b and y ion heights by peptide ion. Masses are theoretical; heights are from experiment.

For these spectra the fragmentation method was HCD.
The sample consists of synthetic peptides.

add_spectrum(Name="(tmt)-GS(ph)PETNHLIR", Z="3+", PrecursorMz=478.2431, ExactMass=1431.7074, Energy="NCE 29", msms=[(175.119, 30, "y1"), (269.677, 47, "y4^2"), (287.192, 3, "b1"), (288.203, 27, "y2"), (326.698, 20, "y5^2"), (377.222, 43, "y6^2"), (401.287, 50, "y3"), (441.743, 3, "y7^2"), (454.190, 47, "b2"), (490.270, 100, "y8^2"), (516.721, 19, "b7^2"), (538.346, 40, "y4"), (551.243, 2, "b3"), (573.263, 7, "b8^2"), (573.769, 4, "y9^2"), (629.805, 2, "b9^2"), (652.389, 28, "y5"), (680.285, 26, "b4"), (753.437, 34, "y6"), (882.479, 5, "y7"), (895.376, 5, "b6")])

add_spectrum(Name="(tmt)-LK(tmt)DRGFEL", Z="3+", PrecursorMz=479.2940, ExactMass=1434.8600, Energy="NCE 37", msms=[(132.102, 46, "y1"), (261.145, 6, "y2"), (343.254, 13, "b1"), (350.760, 19, "b2^2"), (408.273, 100, "b3^2"), (486.324, 7, "b4^2"), (547.314, 30, "y7^2"), (588.369, 4, "b6^2"), (621.336, 35, "y5"), (652.890, 6, "b7^2"), (736.362, 6, "y6")])

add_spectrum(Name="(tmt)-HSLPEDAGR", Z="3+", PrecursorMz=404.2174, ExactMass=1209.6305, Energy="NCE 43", msms=[(175.119, 48, "y1"), (184.118, 33, "b1^2"), (227.634, 13, "b2^2"), (232.140, 9, "y2"), (284.176, 1, "b3^2"), (303.178, 100, "y3"), (322.654, 5, "y6^2"), (367.229, 95, "b1"), (418.204, 41, "y4"), (454.261, 82, "b2"), (547.247, 38, "y5"), (567.345, 9, "b3"), (644.300, 30, "y6")])